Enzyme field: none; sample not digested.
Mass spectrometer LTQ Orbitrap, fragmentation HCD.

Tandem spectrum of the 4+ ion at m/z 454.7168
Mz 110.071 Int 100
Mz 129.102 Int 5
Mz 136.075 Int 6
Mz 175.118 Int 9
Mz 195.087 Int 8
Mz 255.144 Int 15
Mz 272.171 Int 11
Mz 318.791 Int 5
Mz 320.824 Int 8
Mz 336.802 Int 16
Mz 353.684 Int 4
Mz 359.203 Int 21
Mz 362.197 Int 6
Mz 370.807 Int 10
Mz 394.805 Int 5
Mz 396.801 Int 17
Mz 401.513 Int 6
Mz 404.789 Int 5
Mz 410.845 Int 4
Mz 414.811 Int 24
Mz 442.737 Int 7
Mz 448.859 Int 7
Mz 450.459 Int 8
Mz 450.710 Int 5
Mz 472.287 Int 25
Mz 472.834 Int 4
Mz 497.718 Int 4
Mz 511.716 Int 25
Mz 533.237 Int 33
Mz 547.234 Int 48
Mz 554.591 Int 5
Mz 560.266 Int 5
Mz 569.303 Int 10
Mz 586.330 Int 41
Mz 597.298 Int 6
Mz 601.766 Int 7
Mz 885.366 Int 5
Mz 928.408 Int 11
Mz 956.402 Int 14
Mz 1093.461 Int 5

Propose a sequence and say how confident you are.
HGGQYRCYGAHNLSPR
Reliability: 99%
Next best: none close

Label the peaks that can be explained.
110.071 imm(H), 136.075 imm(Y), 175.118 y1, 195.087 b2, 255.144 y2-NH3, 272.171 y2, 353.684 y6-NH3 2+, 359.203 y3, 362.197 y6 2+, 410.845 b11 3+, 448.859 b12 3+, 450.459 parent-NH3 4+, 450.710 parent-NH3 4+ M+1, 472.287 y4, 511.716 b9 2+, 547.234 b10 2+, 560.266 y15 3+, 569.303 y5-NH3, 586.330 y5, 1093.461 b10

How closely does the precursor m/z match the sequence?
The error is -0.1 ppm, given a calculated m/z of 454.7169.

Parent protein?
Leukocyte immunoglobulin-like receptor subfamily B member 5 (LILRB5, O75023), residues 289 to 304.